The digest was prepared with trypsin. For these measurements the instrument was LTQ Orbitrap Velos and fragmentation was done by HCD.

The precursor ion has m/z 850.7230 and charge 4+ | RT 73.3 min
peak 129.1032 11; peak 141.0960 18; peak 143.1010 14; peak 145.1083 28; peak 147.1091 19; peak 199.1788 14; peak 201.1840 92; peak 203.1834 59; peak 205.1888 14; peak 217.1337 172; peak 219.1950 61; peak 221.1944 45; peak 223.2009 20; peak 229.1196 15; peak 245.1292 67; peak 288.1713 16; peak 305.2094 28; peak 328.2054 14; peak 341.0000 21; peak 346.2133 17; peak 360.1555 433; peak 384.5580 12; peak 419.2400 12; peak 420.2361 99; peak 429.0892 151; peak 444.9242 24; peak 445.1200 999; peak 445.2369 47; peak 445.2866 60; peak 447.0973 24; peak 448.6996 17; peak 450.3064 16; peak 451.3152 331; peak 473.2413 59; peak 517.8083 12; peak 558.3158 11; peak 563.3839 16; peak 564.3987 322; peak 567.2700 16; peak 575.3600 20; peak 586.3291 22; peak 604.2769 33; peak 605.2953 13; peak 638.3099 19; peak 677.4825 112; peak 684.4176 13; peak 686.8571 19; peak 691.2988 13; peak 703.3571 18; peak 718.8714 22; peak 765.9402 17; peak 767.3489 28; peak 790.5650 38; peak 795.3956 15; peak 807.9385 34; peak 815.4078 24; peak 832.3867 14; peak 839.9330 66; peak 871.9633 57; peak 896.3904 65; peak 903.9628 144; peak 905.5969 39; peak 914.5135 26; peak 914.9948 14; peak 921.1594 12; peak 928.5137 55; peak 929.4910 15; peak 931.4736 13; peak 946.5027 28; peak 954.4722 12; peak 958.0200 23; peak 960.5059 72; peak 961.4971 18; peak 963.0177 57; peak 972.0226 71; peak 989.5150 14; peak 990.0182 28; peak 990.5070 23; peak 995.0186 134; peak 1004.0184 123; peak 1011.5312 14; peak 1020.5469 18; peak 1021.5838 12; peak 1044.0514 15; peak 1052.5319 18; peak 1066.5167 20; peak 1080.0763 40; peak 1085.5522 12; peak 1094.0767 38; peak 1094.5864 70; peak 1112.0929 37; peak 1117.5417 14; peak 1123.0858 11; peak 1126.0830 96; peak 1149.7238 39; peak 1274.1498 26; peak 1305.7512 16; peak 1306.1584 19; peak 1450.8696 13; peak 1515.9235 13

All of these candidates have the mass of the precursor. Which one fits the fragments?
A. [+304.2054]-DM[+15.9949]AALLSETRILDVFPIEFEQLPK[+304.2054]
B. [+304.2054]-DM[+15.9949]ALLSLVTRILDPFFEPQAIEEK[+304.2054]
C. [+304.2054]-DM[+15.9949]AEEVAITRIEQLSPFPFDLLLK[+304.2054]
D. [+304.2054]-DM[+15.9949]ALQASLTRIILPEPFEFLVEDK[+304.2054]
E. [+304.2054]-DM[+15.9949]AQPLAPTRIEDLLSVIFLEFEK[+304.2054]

Best fit: C
Match counts for b and y ions: 5 for A, 6 for B, 20 for C, 4 for D and 4 for E.

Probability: 99%
Assigned peaks: 305.21 -> cleaved tag; 360.16 -> int(PFD); 420.24 -> b1; 445.24 -> int(LSPF); 451.32 -> y1; 473.24 -> int(PFDL); 564.40 -> y2; 567.27 -> b2; 575.36 -> y7(2+); 586.33 -> int(PFDLL); 604.28 -> int(PFPFD); 638.31 -> b3; 677.48 -> y3; 703.36 -> b4-CH4SO; 718.87 -> b10(2+); 767.35 -> b4; 790.57 -> y4; 832.39 -> b5-CH4SO; 839.93 -> b12(2+); 896.39 -> b5; 903.96 -> b13(2+); 905.60 -> y5; 931.47 -> b6-CH4SO; 960.51 -> b14(2+); 995.02 -> b15-H2O(2+); 1004.02 -> b15(2+); 1044.05 -> b16-NH3(2+); 1052.53 -> b16(2+); 1066.52 -> b7; 1117.54 -> b17-NH3(2+); 1126.08 -> b17(2+); 1149.72 -> y7